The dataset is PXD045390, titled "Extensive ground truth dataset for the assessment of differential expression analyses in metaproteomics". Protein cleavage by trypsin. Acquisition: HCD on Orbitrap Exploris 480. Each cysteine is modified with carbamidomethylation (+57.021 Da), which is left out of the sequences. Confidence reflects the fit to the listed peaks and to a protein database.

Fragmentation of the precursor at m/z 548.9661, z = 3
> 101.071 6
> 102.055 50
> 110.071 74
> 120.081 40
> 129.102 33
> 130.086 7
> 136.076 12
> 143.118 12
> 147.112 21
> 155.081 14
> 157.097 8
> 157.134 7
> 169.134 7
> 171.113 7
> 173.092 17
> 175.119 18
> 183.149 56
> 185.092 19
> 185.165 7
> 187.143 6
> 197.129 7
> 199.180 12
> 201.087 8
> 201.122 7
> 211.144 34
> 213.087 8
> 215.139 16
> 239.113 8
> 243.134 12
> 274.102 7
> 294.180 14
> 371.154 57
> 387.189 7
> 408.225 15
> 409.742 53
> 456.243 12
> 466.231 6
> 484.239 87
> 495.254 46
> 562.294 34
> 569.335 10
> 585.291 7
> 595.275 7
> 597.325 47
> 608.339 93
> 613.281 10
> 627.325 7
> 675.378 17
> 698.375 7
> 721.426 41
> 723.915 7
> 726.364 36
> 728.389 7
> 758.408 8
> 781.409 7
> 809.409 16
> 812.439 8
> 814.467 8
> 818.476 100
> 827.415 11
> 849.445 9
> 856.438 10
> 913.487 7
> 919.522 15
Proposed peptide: PSGEIIETPIISNFK
Est. probability: 99%
Elemental formula: C75H121N17O24; Theoretical neutral mass: 1643.8770 Da; Precursor error: -0.3 ppm; Intensity explained: 71%; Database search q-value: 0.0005; Neutral mass: 1643.876 Da; Order not shown by the fragments: P1-S2, G3-E4
Assignments:
> 101.071 6 none
> 102.055 50 immonium E
> 110.071 74 none
> 120.081 40 immonium F
> 129.102 33 y1-H2O
> 130.086 7 y1-NH3
> 136.076 12 none
> 143.118 12 none
> 147.112 21 y1
> 155.081 14 none
> 157.097 8 a2
> 157.134 7 none
> 169.134 7 none
> 171.113 7 none
> 173.092 17 none
> 175.119 18 none
> 183.149 56 int. PI-CO
> 185.092 19 b2
> 185.165 7 none
> 187.143 6 none
> 197.129 7 none
> 199.180 12 none
> 201.087 8 none
> 201.122 7 int. IS
> 211.144 34 int. PI
> 213.087 8 none
> 215.139 16 int. EI-CO
> 239.113 8 none
> 243.134 12 int. EI
> 274.102 7 int. SGE
> 294.180 14 y2
> 371.154 57 b4
> 387.189 7 int. SGEI
> 408.225 15 y3
> 409.742 53 y7++
> 456.243 12 a5
> 466.231 6 b5-H2O
> 484.239 87 b5
> 495.254 46 y4
> 562.294 34 none
> 569.335 10 none
> 585.291 7 none
> 595.275 7 none
> 597.325 47 b6
> 608.339 93 y5
> 613.281 10 none
> 627.325 7 none
> 675.378 17 none
> 698.375 7 a7
> 721.426 41 y6
> 723.915 7 none
> 726.364 36 b7
> 728.389 7 none
> 758.408 8 none
> 781.409 7 none
> 809.409 16 b8-H2O
> 812.439 8 none
> 814.467 8 none
> 818.476 100 y7
> 827.415 11 b8
> 849.445 9 none
> 856.438 10 none
> 913.487 7 none
> 919.522 15 y8